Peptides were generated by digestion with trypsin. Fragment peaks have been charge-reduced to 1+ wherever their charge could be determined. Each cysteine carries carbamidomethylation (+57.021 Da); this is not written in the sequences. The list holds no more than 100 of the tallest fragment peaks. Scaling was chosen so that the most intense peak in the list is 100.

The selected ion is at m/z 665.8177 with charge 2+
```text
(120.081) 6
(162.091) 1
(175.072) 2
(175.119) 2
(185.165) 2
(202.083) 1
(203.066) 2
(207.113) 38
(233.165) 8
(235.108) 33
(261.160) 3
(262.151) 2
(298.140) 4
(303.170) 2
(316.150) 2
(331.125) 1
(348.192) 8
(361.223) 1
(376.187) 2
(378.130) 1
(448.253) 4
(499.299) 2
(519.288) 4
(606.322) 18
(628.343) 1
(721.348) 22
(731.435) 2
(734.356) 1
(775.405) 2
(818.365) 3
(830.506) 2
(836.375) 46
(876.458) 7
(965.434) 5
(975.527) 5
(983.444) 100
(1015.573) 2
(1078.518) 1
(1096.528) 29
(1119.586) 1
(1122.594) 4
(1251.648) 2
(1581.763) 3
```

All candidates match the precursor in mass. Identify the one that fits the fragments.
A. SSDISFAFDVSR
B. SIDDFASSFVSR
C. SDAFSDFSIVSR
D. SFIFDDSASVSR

Final answer: D, SFIFDDSASVSR. Matches (b and y ions) = 4 for A, 4 for B, 4 for C and 12 for D.

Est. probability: 99%
Matched peaks: 120.081 [imm F]; 175.072 [int DS-CO]; 175.119 [y1+]; 203.066 [int DS]; 207.113 [a2+]; 233.165 [int FI-CO]; 235.108 [b2+]; 261.160 [int FI]; 262.151 [y2+]; 348.192 [b3+]; 361.223 [y3+]; 376.187 [int IFD]; 378.130 [int FDD]; 448.253 [y4+]; 519.288 [y5+]; 606.322 [y6+]; 721.348 [y7+]; 818.365 [y8-H2O+]; 836.375 [y8+]; 965.434 [y9-H2O+]; 983.444 [y9+]; 1078.518 [y10-H2O+]; 1096.528 [y10+]